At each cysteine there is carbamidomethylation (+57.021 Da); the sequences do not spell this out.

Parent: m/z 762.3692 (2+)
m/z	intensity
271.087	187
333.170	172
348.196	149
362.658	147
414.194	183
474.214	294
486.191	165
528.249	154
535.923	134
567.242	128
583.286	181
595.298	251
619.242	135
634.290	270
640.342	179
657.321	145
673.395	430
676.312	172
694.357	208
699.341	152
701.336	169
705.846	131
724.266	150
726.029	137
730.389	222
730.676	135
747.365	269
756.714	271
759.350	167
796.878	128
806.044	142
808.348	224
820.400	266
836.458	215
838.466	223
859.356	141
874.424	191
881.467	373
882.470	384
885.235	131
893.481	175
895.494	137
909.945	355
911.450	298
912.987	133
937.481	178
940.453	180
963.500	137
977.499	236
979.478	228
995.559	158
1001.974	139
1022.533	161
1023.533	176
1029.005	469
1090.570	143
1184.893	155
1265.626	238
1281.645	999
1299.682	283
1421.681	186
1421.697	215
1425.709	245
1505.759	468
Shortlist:
- NSGGWWYVQIGEK 0.90
Chemical formula: C71H98N18O20
Theoretical neutral mass: 1522.7205 Da
Precursor mass error: +2.2 ppm
Share of listed intensity explained: 9%
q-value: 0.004
Protein: SH3 and PX domain-containing protein 2A (Sh3pxd2a, O89032)
Organism: Mus musculus
Measured neutral mass: 1522.724 Da
Peak annotations: 673.395: y6, 836.458: y7, 1022.533: y8, 1023.533: y8 iso1, 1265.626: y10

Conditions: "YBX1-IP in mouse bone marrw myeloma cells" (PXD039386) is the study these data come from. The sample originates from Mus musculus. Sample conditions: material: bone marrow myeloma cells; treatment: immunoprecipitation with anti-YBX1 antibody; extract: YBX1 immunoprecipitate, in-gel trypsin digest. Digestion: trypsin. Precursors were fragmented using CID; instrument: Q Exactive HF.